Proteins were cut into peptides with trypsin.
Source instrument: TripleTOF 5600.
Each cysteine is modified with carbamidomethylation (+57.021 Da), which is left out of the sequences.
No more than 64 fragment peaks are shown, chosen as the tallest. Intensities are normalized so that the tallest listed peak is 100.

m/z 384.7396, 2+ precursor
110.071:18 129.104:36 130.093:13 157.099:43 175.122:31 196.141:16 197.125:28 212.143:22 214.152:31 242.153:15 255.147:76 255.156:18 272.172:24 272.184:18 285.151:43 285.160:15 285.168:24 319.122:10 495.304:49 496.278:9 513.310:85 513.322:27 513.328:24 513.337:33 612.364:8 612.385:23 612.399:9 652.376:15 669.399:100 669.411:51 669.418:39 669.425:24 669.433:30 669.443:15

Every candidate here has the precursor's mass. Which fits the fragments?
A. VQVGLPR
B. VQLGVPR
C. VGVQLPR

Choice C (VGVQLPR). The matched b and y ions number 3 for A, 3 for B and 6 for C.

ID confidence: highly likely
Interpreted peaks: y6 = 669.40, y4 = 513.31, y2-NH3 = 255.15, y4-H2O = 495.30, b2 = 157.10, a2 = 129.10, y1 = 175.12, y2 = 272.17, y5 = 612.39, internal-QL = 242.15, y6-NH3 = 652.38, y4-NH3 = 496.28